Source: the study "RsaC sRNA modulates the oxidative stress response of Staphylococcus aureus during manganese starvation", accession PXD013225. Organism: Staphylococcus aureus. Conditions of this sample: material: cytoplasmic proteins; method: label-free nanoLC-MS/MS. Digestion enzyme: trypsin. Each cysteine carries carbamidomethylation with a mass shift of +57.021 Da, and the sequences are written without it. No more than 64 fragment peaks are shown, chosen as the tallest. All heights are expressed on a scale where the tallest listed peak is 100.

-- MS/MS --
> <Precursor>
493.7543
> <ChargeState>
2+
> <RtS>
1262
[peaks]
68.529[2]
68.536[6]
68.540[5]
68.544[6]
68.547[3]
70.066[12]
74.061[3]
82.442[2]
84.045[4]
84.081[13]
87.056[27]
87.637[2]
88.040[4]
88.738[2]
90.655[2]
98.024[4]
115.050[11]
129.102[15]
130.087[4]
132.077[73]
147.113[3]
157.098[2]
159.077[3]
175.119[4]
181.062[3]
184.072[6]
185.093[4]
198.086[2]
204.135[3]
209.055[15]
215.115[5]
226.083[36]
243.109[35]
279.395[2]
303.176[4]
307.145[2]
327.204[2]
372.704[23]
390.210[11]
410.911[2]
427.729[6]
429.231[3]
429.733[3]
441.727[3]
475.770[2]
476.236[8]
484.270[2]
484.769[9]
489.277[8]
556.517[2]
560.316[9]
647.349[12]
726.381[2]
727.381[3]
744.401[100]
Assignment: NQPSAVSQR
Estimated confidence: firm, 99%
Modifications: none; Elemental formula: C39H67N15O15; Calculated monoisotopic mass: 985.4941 Da; Intensity explained: 57%; Bonds covered: 7 of 8; Precursor neutral mass: 985.494 Da; Stretches of unproven order: N1-Q2
Assignments:
175.119	y1
303.176	y2
390.210	y3
489.277	y4
560.316	y5
647.349	y6
744.401	y7
372.704	y7++
243.109	b2
727.381	y7-NH3
427.729	y8-H2O++
226.083	b2-NH3
87.056	a1
215.115	a2
157.098	int PS-CO
159.077	int SA
185.093	int PS
70.066	immonium P
84.045	immonium Q-NH3